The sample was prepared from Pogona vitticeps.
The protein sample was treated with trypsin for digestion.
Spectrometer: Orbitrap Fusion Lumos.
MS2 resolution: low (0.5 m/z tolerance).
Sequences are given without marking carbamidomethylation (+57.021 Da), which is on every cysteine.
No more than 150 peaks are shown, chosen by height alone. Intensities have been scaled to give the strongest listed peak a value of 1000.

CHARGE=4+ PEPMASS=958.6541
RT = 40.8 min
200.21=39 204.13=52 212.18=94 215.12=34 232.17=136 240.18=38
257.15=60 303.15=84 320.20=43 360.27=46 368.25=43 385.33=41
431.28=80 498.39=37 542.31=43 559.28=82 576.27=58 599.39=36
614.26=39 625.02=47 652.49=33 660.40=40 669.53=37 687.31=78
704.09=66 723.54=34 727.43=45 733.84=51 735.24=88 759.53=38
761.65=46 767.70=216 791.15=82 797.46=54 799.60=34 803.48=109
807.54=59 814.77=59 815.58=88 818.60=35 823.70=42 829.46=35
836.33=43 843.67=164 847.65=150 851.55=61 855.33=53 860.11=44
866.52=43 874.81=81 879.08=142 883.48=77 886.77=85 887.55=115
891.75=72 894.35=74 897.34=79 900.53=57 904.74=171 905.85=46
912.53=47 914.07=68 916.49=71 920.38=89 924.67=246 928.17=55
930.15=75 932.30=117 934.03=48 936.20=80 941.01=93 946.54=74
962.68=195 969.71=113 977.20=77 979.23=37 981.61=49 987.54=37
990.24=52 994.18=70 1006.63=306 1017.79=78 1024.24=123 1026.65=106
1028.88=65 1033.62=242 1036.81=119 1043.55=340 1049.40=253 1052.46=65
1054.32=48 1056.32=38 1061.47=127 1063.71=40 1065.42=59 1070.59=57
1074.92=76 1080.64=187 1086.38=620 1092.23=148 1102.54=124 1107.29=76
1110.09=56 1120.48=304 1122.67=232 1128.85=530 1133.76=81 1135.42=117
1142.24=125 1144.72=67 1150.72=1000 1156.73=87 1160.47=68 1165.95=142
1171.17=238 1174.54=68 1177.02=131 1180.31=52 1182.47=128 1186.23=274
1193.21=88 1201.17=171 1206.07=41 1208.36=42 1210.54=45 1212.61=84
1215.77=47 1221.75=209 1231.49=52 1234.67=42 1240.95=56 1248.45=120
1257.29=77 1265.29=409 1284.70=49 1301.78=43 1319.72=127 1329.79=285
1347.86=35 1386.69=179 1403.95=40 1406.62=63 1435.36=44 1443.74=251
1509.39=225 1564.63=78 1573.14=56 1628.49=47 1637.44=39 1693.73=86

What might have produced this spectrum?
ACAQQQQMDLESAAPHQEDTGESAKSTEARPDDDD (confidence 0.99)

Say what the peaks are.
576.27 is y5; 803.48 is y7; 932.30 is y8; 1120.48 is y10; 1248.45 is y11; 1319.72 is y12; 1406.62 is y13; 1693.73 is y16; 847.65 is y16(2+); 969.71 is y18(2+); 735.24 is y20(3+); 1150.72 is y21(2+); 767.70 is y21(3+); 1186.23 is y22(2+); 791.15 is y22(3+); 1221.75 is y23(2+); 1265.29 is y24(2+); 1329.79 is y25(2+); 886.77 is y25(3+); 924.67 is y26(3+); 1509.39 is y28(2+); 1006.63 is y28(3+); 1573.14 is y29(2+); 1049.40 is y29(3+); 1201.17 is y33(3+); 232.17 is b2; 303.15 is b3; 431.28 is b4; 559.28 is b5; 687.31 is b6; 1061.47 is b9; 1174.54 is b10; 1086.38 is b30(3+); 1212.61 is y23-18(2+); 204.13 is a2; 815.58 is b15(2+) or b7; 904.74 is y17(2+) or b25(3+); 1033.62 is y19(2+) or y9; 1128.85 is y31-18(3+) or y31-17(3+); 1443.74 is y27(2+) or b13-18

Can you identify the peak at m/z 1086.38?
It is b30(3+) at m/z 1086.38: the first 30 residues (ACAQQQQMDLESAAPHQEDTGESAKSTEAR), charge 3+.

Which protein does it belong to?
LBH domain-containing protein 2 (LBHD2, A0ABM5FBM6), residues 84 to 118.

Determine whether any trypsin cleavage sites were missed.
Yes; the enzyme missed 1, after K25.

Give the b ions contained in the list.
b2, b3, b4, b5, b6, b9, b10 and b30.